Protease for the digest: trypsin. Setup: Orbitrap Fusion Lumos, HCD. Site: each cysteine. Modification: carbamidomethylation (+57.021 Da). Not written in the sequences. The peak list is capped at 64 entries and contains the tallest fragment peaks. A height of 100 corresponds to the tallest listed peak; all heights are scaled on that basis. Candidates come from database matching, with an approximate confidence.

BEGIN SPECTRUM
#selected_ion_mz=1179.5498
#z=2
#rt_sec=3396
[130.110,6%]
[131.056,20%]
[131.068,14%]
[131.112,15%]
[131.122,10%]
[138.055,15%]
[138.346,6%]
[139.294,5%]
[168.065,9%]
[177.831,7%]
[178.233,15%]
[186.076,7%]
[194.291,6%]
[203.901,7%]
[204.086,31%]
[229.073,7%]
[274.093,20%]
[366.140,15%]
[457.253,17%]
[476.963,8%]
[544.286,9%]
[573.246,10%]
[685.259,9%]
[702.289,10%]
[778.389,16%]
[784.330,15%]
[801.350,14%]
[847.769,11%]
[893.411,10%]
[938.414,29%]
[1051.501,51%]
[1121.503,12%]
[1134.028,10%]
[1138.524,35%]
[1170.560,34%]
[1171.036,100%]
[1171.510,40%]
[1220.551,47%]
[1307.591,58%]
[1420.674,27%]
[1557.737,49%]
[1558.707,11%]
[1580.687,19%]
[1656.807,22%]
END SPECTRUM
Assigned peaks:
m/z 457.25: y4
m/z 544.29: y5
m/z 573.25: b5
m/z 685.26: b6-NH3
m/z 702.29: b6
m/z 778.39: y7
m/z 784.33: b7-NH3
m/z 801.35: b7
m/z 893.41: y8
m/z 938.41: b8
m/z 1051.50: b9
m/z 1121.50: b10-NH3
m/z 1138.52: b10
m/z 1170.56: p-H2O++
m/z 1171.04: p-NH3++
m/z 1220.55: y11
m/z 1307.59: y12
m/z 1420.67: y13
m/z 1557.74: y14
m/z 1580.69: b14
m/z 1656.81: y15
Proposed peptide: CGNQLEVHLSPETDAYSPGQR
Confidence: very high, 99%
Modifications: only the fixed ones
Chemical formula: C98H152N30O36S
Calculated mass: 2357.0706 Da
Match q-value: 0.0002
Precursor neutral mass: 2357.085 Da
Order not shown by the fragments: C1-L5, P11-T13, A15-Y16, P18-R21